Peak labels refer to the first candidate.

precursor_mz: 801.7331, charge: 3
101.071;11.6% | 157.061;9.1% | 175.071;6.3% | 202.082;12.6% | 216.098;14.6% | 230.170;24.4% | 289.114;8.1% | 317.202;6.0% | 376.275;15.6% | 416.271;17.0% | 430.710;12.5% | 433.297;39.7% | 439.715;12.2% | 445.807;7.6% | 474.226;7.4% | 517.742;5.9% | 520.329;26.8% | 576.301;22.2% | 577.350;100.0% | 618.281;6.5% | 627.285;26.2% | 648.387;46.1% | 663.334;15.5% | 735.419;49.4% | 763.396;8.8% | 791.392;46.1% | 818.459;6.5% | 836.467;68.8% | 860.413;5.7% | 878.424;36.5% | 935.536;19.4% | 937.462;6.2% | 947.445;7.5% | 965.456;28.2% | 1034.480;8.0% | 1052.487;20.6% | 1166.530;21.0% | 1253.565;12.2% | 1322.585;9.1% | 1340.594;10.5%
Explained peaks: 376.275: y1+; 433.297: y2+; 520.329: y3+; 577.350: y4+; 648.387: y5+; 735.419: y6+; 836.467: y7+; 935.536: y8+; 317.202: b1+; 416.271: b2+; 576.301: b3+; 663.334: b4+; 791.392: b5+; 878.424: b6+; 965.456: b7+; 1052.487: b8+; 1166.530: b9+; 1253.565: b10+; 1340.594: b11+; 818.459: y7-H2O+; 860.413: b6-H2O+; 947.445: b7-H2O+; 1034.480: b8-H2O+; 1322.585: b11-H2O+; 763.396: a5+; 937.462: a7+; 157.061: int SS-H2O; 175.071: int SS; 202.082: int SN; 216.098: int SQ; 289.114: int SSN; 101.071: imm Q; 230.170: cleaved tag
Peptide: [TMT6plex]-SVC[Carbamidomethyl]SQSSSNSSQVTSAGSGK[TMT6plex] 0.99
Modifications: a TMT 6/10/11-plex tag on the N-terminus, carbamidomethylation on C3 and a TMT 6/10/11-plex tag on K20
Theoretical neutral mass: 2402.1749 Da
Mass error: +1.1 ppm
Matched intensity: 90%
Backbone bonds with an ion: 19 of 19
Protein match: CDKN2A-interacting protein (Cdkn2aip, Q5U2X0)
Residues whose order the peaks leave open: none

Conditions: The material is from Rattus norvegicus. Sample details: strain: INS-1E; material: cell lysate; medium: Krebs-Ringer bicarbonate HEPES buffer; extract: TiO2 phosphopeptide-enriched; multiplexed conditions: high glucose 16.7 mM and low glucose 2.5 mM at 5, 30 and 60 min. Enzyme used for proteolysis: trypsin. Spectra were acquired on LTQ Orbitrap Elite.